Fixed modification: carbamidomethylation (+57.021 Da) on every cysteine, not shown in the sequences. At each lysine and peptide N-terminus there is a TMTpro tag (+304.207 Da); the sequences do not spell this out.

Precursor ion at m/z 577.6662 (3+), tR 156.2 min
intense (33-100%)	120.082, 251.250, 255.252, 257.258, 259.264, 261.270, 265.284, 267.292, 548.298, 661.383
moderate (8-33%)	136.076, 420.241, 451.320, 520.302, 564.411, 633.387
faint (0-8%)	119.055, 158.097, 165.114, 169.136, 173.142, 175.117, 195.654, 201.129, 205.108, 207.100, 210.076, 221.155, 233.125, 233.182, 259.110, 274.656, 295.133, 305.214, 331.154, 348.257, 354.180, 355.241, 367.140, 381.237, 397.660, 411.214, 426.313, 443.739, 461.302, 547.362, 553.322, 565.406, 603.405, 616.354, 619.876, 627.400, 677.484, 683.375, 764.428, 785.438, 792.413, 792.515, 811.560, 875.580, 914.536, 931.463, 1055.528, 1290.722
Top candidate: DQLMFDLLK (very likely, 90%)
Modified residues: only the fixed ones; Molecular formula: C67[13C]14H133N13[15N]4O21S; Share of listed intensity explained: 27%; Residues the ladder does not order: M4-F5
Assigned peaks: 120.082 (immonium F), 305.214 (tag ion), 420.241 (b1), 451.320 (y1), 520.302 (a2), 548.298 (b2), 564.411 (y2), 633.387 (a3), 661.383 (b3), 677.484 (y3), 792.515 (y4)

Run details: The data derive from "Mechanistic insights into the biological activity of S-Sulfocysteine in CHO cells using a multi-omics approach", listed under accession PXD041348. Source species: Cricetulus griseus. Conditions of this sample: run type: fraction series; strain: CHO-K1 GS; material: cells; extract: tryptic peptides, high pH reversed-phase fraction; fraction: fraction 3. Protease used: trypsin. The mass spectrometer was timsTOF Pro.